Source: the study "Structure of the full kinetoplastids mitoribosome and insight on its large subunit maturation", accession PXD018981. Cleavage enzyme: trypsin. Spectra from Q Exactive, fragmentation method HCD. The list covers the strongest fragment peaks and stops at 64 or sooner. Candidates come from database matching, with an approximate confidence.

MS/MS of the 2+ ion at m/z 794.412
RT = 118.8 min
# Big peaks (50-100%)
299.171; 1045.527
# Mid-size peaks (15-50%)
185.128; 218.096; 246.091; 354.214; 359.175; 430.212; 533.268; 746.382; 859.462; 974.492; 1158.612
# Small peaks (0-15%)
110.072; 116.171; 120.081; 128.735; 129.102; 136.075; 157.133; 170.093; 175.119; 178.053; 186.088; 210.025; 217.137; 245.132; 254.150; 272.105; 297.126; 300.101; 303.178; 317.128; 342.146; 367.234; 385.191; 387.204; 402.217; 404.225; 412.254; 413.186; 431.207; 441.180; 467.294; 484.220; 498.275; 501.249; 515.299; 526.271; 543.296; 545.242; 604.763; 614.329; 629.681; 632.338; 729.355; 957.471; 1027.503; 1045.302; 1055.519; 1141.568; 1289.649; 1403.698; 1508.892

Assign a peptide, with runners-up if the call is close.
LANMLADLNVETQR - firm

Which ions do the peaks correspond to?
y1 175.119
y2 303.178
y3 404.225
y4 533.268
y5 632.338
y6 746.382
y7 859.462
y8 974.492
y9 1045.527
y10 1158.612
y11 1289.649
y12 1403.698
b2 185.128
b3 299.171
b4 430.212
b5 543.296
b6 614.329
b7 729.355
y8-NH3 957.471
b4-NH3 413.186
b5-NH3 526.271
a2 157.133
a4 402.217
a5 515.299
int. AN 186.088
int. ML-CO 217.137
int. NM-CO 218.096
int. ML 245.132
int. NM 246.091
int. ANM 317.128
int. NML 359.175

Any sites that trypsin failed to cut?
None present.

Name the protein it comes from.
Kinteoplast poly(A) polymerase complex 1 subunit (LtaPh_3228700, A0A640KPE5, Leishmania tarentolae), residues 231 to 244.